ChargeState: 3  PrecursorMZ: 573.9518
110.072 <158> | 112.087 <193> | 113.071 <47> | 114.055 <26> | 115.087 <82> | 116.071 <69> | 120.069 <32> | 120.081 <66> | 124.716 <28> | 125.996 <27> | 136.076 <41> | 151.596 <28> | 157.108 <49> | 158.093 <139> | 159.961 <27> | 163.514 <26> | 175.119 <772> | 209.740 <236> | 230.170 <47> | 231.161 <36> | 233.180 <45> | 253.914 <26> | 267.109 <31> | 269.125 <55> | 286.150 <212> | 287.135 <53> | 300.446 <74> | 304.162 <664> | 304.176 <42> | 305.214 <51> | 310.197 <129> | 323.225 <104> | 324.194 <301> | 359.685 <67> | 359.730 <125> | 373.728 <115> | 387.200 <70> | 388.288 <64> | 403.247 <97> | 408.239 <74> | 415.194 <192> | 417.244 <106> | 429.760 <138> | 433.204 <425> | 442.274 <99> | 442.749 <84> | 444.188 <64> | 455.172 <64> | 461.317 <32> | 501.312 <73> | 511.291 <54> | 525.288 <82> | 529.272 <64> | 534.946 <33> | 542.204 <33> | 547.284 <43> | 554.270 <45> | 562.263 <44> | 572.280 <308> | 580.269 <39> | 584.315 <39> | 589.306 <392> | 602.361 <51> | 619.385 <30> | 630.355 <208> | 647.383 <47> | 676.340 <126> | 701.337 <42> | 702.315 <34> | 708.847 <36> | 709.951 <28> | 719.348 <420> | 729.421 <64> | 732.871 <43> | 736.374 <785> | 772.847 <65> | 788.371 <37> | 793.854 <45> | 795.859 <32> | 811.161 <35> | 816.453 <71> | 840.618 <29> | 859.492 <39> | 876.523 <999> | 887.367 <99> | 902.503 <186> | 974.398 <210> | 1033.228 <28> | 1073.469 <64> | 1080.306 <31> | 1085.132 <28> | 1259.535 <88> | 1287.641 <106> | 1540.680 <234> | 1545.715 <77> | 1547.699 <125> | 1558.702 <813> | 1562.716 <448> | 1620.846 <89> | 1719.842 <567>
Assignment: (tmtpro)-RGEVSC(triox)FREER - 0.90
Mods: a TMTpro tag on the N-terminus and trioxidation on C6 | Formula: C63[13C]7H115N21[15N]2O25S | Calculated monoisotopic mass: 1718.8331 Da | Bond coverage: 9 of 10 | Protein's organism: Homo sapiens
Explained peaks:
112.087 → R-NH3 immonium
120.081 → F immonium
157.108 → y1-H2O
158.093 → y1-NH3
175.119 → y1
231.161 → b1++
286.150 → y2-H2O
287.135 → y2-NH3
304.162 → y2
304.176 → int(FR)
305.214 → tag ion
324.194 → b3++
359.685 → y5-H2O++
373.728 → b4++
408.239 → b5-H2O++
415.194 → y3-H2O
417.244 → b5++
433.204 → y3
444.188 → y6++
455.172 → int(C(triox)FR)
461.317 → b1
501.312 → b2-NH3
542.204 → int(SC(triox)FR)
562.263 → int(FREE)
572.280 → y4-NH3
589.306 → y4
619.385 → a3
630.355 → b3-NH3
647.383 → b3
708.847 → b9++
719.348 → y5-NH3
729.421 → b4-NH3
736.374 → y5
816.453 → b5-NH3
887.367 → y6
974.398 → y7
1073.469 → y8
1259.535 → y10
1287.641 → b8
1719.842 → precursor

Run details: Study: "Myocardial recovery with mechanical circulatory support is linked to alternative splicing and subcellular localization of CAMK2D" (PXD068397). Sample source (organism): Homo sapiens. The digest was prepared with trypsin. The measurements were made on Q Exactive HF-X. Where isotope peaks gave a fragment's charge, it was converted to its singly charged m/z.